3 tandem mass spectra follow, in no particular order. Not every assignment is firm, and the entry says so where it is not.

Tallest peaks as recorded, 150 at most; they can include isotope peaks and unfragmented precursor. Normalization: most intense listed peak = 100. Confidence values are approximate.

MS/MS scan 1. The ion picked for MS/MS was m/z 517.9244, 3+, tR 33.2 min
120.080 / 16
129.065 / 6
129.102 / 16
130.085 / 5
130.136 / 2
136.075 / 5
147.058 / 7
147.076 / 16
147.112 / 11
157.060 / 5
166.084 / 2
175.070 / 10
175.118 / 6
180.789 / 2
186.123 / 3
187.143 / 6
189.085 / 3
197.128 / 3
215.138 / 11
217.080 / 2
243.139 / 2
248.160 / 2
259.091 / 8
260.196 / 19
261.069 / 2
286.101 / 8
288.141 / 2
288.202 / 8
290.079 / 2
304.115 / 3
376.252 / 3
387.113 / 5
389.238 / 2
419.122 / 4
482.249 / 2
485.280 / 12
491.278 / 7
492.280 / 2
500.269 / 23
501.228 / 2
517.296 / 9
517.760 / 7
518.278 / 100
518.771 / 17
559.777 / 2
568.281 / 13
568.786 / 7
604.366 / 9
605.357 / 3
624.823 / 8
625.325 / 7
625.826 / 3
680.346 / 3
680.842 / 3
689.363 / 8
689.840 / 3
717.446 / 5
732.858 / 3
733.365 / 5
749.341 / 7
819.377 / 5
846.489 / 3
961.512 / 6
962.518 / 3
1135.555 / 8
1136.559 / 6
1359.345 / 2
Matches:
* SSEIC(+71.04)DELLDKTK, 90%
Matched peaks:
y1-H2O	129.102
y1-NH3	130.085
a2	147.076
y1	147.112
b2-H2O	157.060
b2	175.070
internal SE-CO	189.085
internal SE	217.080
y2	248.160
b3-H2O	286.101
internal C(+71.04)D	290.079
b3	304.115
y3	376.252
internal C(+71.04)DE	419.122
y4	491.278
y4 M+1	492.280
y9-NH3²⁺	559.777
y9²⁺	568.281
y9²⁺ M+1	568.786
y5	604.366
y10²⁺	624.823
y10²⁺ M+1	625.325
y10²⁺ M+2	625.826
y11-H2O²⁺	680.346
y11-H2O²⁺ M+1	680.842
y6	717.446
y12²⁺	732.858
y12²⁺ M+1	733.365
y7	846.489
y8	961.512
y8 M+1	962.518
y9	1135.555
y9 M+1	1136.559

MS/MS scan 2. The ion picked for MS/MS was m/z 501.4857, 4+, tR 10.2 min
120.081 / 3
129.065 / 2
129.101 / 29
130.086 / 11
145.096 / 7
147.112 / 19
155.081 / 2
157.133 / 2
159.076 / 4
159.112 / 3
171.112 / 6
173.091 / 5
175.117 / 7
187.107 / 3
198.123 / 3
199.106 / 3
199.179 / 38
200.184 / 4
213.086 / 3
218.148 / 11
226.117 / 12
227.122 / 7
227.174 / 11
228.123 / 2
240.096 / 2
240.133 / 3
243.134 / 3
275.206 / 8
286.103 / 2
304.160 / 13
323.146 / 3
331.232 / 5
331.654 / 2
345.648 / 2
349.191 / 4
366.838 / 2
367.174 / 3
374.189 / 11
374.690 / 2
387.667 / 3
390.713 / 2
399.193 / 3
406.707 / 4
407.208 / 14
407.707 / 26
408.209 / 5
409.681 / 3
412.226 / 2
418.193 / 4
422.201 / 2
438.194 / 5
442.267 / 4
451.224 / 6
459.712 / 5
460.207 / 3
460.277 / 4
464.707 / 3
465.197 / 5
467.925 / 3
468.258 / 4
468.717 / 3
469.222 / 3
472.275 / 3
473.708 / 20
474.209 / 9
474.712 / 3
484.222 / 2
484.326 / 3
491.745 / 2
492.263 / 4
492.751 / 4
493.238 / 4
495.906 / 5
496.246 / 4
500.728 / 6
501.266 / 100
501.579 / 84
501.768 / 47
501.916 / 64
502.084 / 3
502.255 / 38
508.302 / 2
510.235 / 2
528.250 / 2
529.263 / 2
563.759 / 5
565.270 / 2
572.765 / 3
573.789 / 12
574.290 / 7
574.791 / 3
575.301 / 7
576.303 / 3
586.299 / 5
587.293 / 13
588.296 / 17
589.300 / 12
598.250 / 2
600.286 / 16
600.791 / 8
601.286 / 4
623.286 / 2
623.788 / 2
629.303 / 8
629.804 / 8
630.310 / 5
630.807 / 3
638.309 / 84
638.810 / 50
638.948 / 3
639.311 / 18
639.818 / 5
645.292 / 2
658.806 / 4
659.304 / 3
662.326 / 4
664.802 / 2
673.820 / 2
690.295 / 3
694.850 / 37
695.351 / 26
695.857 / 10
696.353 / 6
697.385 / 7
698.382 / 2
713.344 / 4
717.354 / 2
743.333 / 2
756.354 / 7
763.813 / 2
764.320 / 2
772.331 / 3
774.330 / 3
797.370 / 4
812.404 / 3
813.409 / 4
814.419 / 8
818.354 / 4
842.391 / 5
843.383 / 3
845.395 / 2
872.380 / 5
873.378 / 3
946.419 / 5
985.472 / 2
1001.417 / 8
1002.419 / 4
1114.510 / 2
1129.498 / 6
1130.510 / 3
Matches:
* ATEHNHQQPTQS(-18.01)SDELAK, 75%
* ATEHNHQQPTQSS(-18.01)DELAK, 10%
Matched peaks (top candidate):
y1-H2O	129.101
y1-NH3	130.086
a2	145.096
y1	147.112
b2-H2O	155.081
b2	173.091
y2	218.148
y3	331.232
b6²⁺	345.648
b7²⁺	409.681
y4-H2O	442.267
y4	460.277
b8-H2O²⁺	464.707
b8-NH3²⁺	465.197
b8²⁺	473.708
b8²⁺ M+1	474.209
b8²⁺ M+2	474.712
y10²⁺	529.263
b10-H2O²⁺	563.759
b10²⁺	572.765
y5	575.301
y5 M+1	576.303
internal PTQS(-18.01)SD	598.250
y6	662.326
b6	690.295
y7-H2O	713.344
b14-NH3²⁺	763.813
b14-NH3²⁺ M+1	764.320
b14²⁺	772.331
b7	818.354
y8-NH3	842.391
b8	946.419

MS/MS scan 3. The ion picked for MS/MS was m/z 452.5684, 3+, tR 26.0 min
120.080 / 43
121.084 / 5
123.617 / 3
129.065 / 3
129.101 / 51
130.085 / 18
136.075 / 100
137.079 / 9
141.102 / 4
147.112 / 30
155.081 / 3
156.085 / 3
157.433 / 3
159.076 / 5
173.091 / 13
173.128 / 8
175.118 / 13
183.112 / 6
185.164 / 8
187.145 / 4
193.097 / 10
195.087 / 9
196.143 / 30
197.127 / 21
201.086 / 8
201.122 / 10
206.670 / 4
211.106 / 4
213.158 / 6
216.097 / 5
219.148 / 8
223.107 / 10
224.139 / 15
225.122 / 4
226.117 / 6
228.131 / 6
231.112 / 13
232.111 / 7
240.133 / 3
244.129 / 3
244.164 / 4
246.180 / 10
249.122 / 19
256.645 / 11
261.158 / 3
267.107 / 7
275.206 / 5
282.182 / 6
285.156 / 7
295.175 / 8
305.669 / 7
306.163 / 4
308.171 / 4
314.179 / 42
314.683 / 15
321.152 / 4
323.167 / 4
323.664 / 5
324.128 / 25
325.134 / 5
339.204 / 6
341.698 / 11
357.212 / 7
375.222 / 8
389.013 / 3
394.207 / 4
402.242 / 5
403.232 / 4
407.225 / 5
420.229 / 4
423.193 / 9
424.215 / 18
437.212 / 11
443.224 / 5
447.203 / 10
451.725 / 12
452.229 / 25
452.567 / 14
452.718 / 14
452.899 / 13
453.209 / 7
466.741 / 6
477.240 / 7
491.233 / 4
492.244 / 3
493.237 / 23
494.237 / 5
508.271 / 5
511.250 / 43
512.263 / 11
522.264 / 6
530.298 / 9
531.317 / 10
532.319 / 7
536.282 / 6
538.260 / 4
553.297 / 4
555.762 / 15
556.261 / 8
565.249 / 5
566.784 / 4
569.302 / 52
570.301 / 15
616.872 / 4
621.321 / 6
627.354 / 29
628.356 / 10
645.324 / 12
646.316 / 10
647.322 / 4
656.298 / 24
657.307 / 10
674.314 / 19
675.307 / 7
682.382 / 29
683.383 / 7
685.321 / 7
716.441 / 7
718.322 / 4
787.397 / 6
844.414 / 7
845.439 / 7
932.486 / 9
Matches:
* QIAE(-18.01)SYLGHEVK, 85%
Matched peaks:
y1-H2O	129.101
y1-NH3	130.085
imm Y	136.075
imm Y M+1	137.079
y1	147.112
internal GH	195.087
b2-H2O	224.139
b2-NH3	225.122
y2	246.180
y4²⁺	256.645
internal HE	267.107
y5²⁺	285.156
b3-H2O	295.175
internal LGH	308.171
internal GHE	324.128
internal GHE M+1	325.134
y6²⁺	341.698
y3-H2O	357.212
y3	375.222
b4	424.215
internal LGHE	437.212
p³⁺	452.567
p³⁺ M+1	452.899
y8²⁺	466.741
b9²⁺	491.233
b5-H2O	493.237
b5-H2O M+1	494.237
b5	511.250
y9²⁺	522.264
b10²⁺	555.762
b10²⁺ M+1	556.261
y5	569.302
y5 M+1	570.301
a6	646.316
a6 M+1	647.322
b6-H2O	656.298
b6-H2O M+1	657.307
b6	674.314
y6	682.382
y6 M+1	683.383
b7	787.397
b8	844.414
y7	845.439
y8	932.486

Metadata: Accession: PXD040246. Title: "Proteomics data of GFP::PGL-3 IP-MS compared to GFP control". Source organism: Caenorhabditis elegans. Conditions of this sample: material: embryos; treatment: heat stress (26 °C); extract: GFP-Trap immunoprecipitation. The protein sample was treated with trypsin for digestion. Peptides were fragmented with HCD and the spectra were recorded on Orbitrap Exploris 480.